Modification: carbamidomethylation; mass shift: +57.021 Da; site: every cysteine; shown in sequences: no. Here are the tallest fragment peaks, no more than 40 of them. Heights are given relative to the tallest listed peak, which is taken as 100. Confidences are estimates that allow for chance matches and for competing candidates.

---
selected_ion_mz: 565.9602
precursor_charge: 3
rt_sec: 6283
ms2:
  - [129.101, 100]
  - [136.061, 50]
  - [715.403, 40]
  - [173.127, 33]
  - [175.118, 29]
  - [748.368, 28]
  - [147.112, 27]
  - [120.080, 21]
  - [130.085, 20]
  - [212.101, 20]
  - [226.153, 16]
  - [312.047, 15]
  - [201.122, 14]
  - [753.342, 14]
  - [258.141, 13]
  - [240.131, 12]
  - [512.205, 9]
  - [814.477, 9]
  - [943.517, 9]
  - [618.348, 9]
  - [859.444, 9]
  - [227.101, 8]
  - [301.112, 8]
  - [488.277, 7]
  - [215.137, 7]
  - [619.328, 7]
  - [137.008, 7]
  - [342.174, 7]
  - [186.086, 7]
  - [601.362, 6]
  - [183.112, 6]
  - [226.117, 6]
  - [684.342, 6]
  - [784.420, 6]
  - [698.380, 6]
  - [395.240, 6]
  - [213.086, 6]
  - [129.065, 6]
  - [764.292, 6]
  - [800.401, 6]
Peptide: ANDPNLQEVNLNNIK, 99%
Modified residues: none | Formula: C71H118N22O26 | Monoisotopic mass: 1694.8588 Da | Explained intensity: 43% | Cleavages seen: 9 of 14 | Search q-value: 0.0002 | From protein: Tropomodulin-2 isoform a (TMOD2, H9ES64) | Position in protein: 194-208
Fragment matches:
147.11,y1
488.28,y4
601.36,y5
715.40,y6
814.48,y7
943.52,y8
698.38,y12^2
186.09,b2
301.11,b3
512.21,b5
753.34,b7
129.10,y1-H2O
130.09,y1-NH3
342.17,internal-NLN

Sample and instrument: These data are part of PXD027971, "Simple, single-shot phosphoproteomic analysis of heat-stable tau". Organisms in this study: Macaca mulatta and Rattus norvegicus. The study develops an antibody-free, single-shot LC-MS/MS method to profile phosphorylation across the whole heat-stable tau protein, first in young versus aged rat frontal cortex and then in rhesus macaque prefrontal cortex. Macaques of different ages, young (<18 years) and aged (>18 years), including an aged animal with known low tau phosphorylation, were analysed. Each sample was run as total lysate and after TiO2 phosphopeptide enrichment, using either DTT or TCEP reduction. Sample conditions: material: dorsolateral prefrontal cortex; time: 15.5 years of age; age group: young; extract: heat-stable fraction, TiO2 phosphopeptide enrichment. Protein cleavage by trypsin. Spectra from Q Exactive.